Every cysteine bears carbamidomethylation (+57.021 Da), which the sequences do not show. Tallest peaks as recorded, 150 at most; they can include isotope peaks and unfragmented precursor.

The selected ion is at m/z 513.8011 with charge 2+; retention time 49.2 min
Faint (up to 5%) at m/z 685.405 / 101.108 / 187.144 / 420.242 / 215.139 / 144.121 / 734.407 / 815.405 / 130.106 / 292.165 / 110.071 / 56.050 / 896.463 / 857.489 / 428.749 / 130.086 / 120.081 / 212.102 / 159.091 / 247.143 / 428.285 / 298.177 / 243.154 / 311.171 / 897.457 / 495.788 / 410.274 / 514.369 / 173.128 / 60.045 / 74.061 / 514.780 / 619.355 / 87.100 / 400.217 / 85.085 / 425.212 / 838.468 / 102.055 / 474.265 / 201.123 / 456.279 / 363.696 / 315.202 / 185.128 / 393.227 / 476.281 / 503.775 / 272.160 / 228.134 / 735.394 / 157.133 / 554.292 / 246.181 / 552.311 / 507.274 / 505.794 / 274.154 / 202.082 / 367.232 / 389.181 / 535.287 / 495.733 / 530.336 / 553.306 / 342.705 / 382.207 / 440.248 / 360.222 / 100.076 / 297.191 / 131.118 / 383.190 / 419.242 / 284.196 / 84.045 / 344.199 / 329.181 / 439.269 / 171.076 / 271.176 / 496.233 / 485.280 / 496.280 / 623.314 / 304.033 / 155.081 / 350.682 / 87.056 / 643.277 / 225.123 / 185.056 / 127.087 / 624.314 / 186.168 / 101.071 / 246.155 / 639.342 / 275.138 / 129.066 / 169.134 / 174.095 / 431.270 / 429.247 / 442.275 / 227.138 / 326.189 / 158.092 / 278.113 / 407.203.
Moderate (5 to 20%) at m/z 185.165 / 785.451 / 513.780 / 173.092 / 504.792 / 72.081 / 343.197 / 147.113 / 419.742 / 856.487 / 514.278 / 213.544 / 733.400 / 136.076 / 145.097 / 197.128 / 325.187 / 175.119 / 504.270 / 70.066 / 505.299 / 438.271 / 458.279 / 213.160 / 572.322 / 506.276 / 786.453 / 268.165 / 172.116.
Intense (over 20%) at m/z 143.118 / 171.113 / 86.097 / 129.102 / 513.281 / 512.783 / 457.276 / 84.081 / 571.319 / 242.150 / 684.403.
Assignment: GLATLNPNVK (prob. 99%)
Mods: none | Molecular formula: C45H79N13O14 | Monoisotopic mass: 1025.5869 Da | Intensity explained: 68% | Cleavages seen: 8 of 9 | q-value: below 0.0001 | Protein match: Dihydroxyacetone kinase (CNAG_02799, J9VIA1) | Organism: Cryptococcus neoformans
Peaks accounted for:
* 70.066 = immonium P
* 72.081 = immonium V
* 74.061 = immonium T
* 84.081 = immonium K-NH3
* 85.085 = immonium K-NH3 M+1
* 86.097 = immonium L/I
* 87.056 = immonium N
* 87.100 = immonium L/I M+1
* 101.108 = immonium K
* 129.102 = y1-H2O
* 130.086 = y1-NH3
* 130.106 = y1-H2O M+1
* 143.118 = a2
* 144.121 = a2 M+1
* 145.097 = int AT-CO
* 147.113 = y1
* 155.081 = int AT-H2O
* 157.133 = int LA-CO
* 171.113 = b2
* 172.116 = b2 M+1
* 173.092 = int AT
* 174.095 = int AT M+1
* 185.128 = int LA
* 187.144 = int TL-CO
* 197.128 = int TL-H2O
* 212.102 = int NP
* 215.139 = int TL
* 228.134 = int LN
* 242.150 = b3
* 243.154 = b3 M+1
* 246.181 = y2
* 311.171 = int PNV
* 315.202 = a4
* 325.187 = b4-H2O
* 326.189 = b4-H2O M+1
* 329.181 = int TLN
* 342.705 = y6++
* 343.197 = b4
* 344.199 = b4 M+1
* 360.222 = y3
* 393.227 = y7++
* 400.217 = int ATLN
* 419.742 = y8-H2O++
* 420.242 = y8-H2O++ M+1
* 425.212 = int NPNV
* 428.285 = a5
* 428.749 = y8++
* 429.247 = y8++ M+1
* 438.271 = b5-H2O
* 439.269 = y4-H2O
* 440.248 = y4-NH3
* 456.279 = b5
* 457.276 = y4
* 458.279 = y4 M+1
* 476.281 = y9-H2O++
* 504.792 = precursor-H2O++
* 552.311 = b6-H2O
* 554.292 = y5-NH3
* 571.319 = y5
* 572.322 = y5 M+1
* 684.403 = y6
* 685.405 = y6 M+1
* 785.451 = y7
* 786.453 = y7 M+1
* 856.487 = y8
* 857.489 = y8 M+1
Apparently also in the isolation window: KYNLSMLR, charge 2, m/z 512.78; its peaks: y1 175.119, b2 292.165, y3 419.242, y4 506.276, y5 619.355, y6 733.400, y7 896.463

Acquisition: Organism: Cryptococcus neoformans VNI. Digestion enzyme: trypsin. The measurements were made on Q Exactive HF.